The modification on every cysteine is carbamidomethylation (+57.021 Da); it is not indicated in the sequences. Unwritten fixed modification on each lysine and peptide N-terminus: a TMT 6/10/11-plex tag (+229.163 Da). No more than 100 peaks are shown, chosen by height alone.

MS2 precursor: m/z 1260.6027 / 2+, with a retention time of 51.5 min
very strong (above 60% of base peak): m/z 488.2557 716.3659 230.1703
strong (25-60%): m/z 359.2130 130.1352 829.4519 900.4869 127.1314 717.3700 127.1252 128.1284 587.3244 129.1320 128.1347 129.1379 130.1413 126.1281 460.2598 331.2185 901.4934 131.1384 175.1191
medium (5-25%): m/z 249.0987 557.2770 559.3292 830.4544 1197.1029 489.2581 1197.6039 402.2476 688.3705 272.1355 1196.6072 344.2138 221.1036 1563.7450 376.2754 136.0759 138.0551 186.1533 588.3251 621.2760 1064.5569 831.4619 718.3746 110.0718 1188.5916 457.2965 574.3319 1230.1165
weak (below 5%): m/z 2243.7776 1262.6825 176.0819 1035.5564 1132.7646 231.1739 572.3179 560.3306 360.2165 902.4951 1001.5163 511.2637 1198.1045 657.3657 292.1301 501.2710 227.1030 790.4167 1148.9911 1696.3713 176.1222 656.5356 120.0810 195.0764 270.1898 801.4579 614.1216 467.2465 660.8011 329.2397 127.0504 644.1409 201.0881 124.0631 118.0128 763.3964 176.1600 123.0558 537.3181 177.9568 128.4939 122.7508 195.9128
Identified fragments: y1+ +R at 175.1191, y3+ +LN at 402.2476, y5+ +AT at 574.3319, b1+ +E at 359.2130, b2+ +E at 488.2557, b3+ +V at 587.3244, b4+ +E at 716.3659, b5+ +L at 829.4519, b6+ +A at 900.4869, y2-NH3+ at 272.1355, y6-CH4SO+ at 657.3657, a1+ at 331.2185, a2+ at 460.2598, a3+ at 559.3292, a4+ at 688.3705, a5+ at 801.4579, int(EA) at 201.0881, int(YQ) at 292.1301, immonium F at 120.0810, immonium Y at 136.0759, cleaved tag at 230.1703, tag reporter at 126.1281, tag reporter at 127.1252, tag reporter at 127.1314, tag reporter at 128.1284, tag reporter at 128.1347, tag reporter at 129.1320, tag reporter at 129.1379, tag reporter at 130.1352, tag reporter at 130.1413, tag reporter at 131.1384, y1+ M+1 at 176.1222, cleaved tag M+1 at 231.1739, b1+ M+1 at 360.2165, b2+ M+1 at 489.2581, a3+ M+1 at 560.3306, b3+ M+1 at 588.3251, b4+ M+1 at 717.3700, b4+ M+2 at 718.3746, b5+ M+1 at 830.4544, b5+ M+2 at 831.4619, b6+ M+1 at 901.4934, b6+ M+2 at 902.4951
Likeliest peptide: EEVELAYQEAM(ox)FNM(ox)ATLNR - 99%
Precursor error: +1.3 ppm | Matched intensity: 78% | Bond coverage: 9 of 18 | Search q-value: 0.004 | Taxon: Mus musculus | Order not fixed by the main ion series: Y7-M14, A15-T16, L17-N18

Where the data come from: This one is from Mus musculus. Experimental condition: strain: C57BL/6 background; material: tibialis anterior muscle; health: mixed: healthy and Duchenne muscular dystrophy models; time: 80 weeks of age; multiplexed genotypes: wild type, mdx, mdx52 (3 mice each); fraction: IEF fraction 20. Protein digestion was performed with trypsin. Spectra were acquired by HCD fragmentation; the instrument was Q Exactive.